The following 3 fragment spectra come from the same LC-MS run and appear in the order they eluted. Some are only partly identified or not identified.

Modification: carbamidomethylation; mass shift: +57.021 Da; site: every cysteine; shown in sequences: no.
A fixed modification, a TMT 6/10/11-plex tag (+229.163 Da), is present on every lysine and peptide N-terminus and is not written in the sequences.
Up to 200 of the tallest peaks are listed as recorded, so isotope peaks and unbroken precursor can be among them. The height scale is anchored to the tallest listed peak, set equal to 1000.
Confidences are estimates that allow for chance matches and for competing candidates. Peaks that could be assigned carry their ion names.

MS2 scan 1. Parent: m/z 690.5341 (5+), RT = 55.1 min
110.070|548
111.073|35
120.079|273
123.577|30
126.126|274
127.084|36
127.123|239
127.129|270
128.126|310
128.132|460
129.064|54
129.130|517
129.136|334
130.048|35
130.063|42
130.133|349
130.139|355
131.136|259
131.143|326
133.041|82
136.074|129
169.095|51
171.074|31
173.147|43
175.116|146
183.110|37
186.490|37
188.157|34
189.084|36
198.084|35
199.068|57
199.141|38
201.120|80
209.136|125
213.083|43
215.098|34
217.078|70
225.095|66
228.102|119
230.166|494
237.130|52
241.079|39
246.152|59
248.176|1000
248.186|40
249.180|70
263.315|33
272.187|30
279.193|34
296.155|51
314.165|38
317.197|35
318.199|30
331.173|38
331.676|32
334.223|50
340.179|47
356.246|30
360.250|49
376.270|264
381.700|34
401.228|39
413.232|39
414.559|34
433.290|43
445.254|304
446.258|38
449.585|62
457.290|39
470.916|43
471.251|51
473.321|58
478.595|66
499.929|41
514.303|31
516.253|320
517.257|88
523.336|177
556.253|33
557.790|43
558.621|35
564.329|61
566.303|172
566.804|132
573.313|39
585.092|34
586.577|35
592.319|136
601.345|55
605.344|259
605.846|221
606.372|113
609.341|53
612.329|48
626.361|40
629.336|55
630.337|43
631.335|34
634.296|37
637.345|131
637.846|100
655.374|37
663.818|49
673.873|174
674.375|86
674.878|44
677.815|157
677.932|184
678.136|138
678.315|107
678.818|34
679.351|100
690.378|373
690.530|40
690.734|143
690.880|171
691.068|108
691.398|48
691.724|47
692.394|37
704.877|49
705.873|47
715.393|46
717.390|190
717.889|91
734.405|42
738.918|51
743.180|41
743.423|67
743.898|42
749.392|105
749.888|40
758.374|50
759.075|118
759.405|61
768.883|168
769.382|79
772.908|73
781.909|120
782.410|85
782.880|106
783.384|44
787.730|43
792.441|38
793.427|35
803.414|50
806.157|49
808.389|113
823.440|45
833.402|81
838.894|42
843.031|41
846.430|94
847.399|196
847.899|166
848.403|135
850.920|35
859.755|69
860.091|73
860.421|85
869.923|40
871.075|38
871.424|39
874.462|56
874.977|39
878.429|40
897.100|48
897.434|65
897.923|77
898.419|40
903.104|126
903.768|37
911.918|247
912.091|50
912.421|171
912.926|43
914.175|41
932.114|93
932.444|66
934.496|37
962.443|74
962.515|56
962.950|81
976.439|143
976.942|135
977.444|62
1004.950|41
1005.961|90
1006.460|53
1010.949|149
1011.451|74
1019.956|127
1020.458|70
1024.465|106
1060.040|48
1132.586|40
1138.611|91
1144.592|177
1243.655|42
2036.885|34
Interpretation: no peptide assigned

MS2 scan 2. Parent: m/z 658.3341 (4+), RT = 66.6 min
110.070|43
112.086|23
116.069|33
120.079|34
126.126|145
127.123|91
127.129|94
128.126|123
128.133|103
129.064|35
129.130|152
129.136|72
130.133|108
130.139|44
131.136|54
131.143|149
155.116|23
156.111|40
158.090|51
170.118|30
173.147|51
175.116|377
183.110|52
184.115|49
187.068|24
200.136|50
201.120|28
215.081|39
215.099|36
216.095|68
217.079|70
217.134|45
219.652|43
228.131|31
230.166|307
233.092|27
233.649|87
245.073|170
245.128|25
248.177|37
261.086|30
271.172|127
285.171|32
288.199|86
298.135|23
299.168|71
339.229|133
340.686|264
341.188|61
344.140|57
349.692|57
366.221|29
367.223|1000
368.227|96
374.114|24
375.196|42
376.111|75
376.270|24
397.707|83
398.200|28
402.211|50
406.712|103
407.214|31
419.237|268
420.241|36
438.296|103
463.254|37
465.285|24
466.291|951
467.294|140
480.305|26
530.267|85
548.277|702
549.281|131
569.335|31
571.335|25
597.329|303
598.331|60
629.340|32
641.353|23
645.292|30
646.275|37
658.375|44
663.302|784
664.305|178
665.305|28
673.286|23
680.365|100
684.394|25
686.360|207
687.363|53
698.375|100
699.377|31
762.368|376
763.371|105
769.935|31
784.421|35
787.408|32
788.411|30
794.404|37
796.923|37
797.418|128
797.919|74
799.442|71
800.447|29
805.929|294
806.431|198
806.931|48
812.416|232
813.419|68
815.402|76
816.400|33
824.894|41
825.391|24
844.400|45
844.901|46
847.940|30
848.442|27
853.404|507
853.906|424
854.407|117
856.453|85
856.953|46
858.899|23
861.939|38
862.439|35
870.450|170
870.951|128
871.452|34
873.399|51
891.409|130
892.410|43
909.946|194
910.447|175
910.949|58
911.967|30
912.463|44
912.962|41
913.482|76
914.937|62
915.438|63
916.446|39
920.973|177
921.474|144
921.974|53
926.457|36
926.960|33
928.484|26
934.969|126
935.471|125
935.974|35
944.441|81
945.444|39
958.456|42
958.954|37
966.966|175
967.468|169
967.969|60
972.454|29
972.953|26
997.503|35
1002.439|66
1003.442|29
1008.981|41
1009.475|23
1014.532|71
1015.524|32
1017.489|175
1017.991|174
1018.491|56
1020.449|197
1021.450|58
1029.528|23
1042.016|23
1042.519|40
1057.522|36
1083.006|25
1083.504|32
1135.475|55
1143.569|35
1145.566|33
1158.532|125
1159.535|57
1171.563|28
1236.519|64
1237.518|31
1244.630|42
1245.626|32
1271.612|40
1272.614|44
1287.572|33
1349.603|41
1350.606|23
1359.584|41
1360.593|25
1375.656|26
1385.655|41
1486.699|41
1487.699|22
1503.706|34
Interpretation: no confident match

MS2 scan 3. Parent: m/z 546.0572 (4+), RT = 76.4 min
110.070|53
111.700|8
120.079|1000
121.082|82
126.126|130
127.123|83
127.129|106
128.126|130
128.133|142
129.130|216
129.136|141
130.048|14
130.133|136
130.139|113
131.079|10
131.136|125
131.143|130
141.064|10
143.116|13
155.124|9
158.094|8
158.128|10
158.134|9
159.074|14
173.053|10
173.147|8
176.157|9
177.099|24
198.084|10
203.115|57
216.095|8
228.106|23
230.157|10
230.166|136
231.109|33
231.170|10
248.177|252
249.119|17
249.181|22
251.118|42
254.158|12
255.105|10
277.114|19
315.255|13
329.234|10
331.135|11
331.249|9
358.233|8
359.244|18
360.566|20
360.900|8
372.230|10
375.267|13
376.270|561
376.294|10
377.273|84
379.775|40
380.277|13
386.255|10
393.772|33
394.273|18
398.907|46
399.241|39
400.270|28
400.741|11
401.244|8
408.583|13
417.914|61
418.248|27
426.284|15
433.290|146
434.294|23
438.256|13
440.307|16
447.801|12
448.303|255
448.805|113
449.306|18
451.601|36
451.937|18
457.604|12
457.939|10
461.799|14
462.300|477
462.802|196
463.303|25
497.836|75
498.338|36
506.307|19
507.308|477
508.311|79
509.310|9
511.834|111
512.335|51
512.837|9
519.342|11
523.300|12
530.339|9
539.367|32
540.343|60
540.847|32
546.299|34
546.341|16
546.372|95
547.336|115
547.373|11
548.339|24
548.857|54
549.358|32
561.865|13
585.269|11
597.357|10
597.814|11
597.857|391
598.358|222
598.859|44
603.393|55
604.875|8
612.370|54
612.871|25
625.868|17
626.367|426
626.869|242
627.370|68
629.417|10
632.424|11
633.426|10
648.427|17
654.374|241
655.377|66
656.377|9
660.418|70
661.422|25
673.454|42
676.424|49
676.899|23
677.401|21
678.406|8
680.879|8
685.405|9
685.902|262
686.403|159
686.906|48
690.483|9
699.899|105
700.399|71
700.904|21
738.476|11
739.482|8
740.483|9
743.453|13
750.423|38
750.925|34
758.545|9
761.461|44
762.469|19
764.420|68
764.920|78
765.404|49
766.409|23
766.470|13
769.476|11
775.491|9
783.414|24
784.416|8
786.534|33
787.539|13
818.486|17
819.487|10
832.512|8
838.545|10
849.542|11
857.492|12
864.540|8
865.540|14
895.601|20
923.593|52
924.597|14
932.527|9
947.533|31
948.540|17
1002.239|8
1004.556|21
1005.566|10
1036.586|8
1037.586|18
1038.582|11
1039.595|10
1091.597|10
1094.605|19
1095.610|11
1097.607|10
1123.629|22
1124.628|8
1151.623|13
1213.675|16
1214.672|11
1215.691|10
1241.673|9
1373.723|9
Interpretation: none found

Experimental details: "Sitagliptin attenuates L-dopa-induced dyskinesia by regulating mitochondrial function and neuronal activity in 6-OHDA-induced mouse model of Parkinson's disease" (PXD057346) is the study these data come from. Biological source: Mus musculus. Proteins were cut into peptides with trypsin. Spectra were acquired by HCD fragmentation; the instrument was Orbitrap Exploris 240.